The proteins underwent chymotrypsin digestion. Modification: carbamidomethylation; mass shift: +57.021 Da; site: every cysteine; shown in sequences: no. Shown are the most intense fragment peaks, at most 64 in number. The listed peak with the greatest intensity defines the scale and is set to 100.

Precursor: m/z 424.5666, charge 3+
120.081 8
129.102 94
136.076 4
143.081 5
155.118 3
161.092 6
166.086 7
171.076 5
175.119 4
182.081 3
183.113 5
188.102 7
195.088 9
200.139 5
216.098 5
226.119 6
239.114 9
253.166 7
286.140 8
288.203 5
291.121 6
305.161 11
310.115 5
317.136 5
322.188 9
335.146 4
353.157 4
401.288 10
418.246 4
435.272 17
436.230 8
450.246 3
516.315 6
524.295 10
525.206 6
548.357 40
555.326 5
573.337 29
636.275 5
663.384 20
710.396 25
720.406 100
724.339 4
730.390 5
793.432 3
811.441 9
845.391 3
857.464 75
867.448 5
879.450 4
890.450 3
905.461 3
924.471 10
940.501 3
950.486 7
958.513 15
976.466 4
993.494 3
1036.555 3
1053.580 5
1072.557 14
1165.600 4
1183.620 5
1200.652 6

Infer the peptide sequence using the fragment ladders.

Converting the precursor at m/z 424.5666 (3+) to neutral mass gives 1270.678 Da.

With water plus a proton (19.018) as the starting point, the y ladder from the C-terminus reads:
y1 166.086: +147.068 = F
y2 322.188: +156.102 = R
y3 435.272: +113.084 = L/I
y4 548.357: +113.085 = L/I
y5 663.384: +115.027 = D
y6 720.406: +57.022 = G
y7 857.464: +137.058 = H
y8 958.513: +101.049 = T
y9 1072.557: +114.044 = N
y10 1200.652: +128.095 = K
From the final y ion to the full peptide (MH+): 71.03 = A

In the b series, reading runs from the N-terminus and begins at a proton (1.007):
b2 200.139: +199.132 = a gap (could be A + K, in either order)
b ion 724.339: +524.200 = an unread stretch

The peptide matched here is AKNTHGDIIRF; its mass is calculated as 1270.678 Da. The mass differences alone cannot distinguish L from I.

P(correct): 0.99
Explained peaks: y1 +F at 166.086, y2 +R at 322.188, y3 +I at 435.272, y4 +I at 548.357, y5 +D at 663.384, y6 +G at 720.406, y7 +H at 857.464, y8 +T at 958.513, y9 +N at 1072.557, y10 +K at 1200.652, b2 +AK at 200.139, b6++ at 305.161, b7 +D at 724.339, y3-NH3 at 418.246, y8-H2O at 940.501, y10-NH3 at 1183.620, b2-NH3 at 183.113, int. NT-CO at 188.102, int. HG at 195.088, int. NT at 216.098, int. TH at 239.114, int. GDI at 286.140, int. HGD at 310.115, int. NTH-H2O at 335.146, int. NTH at 353.157, imm F at 120.081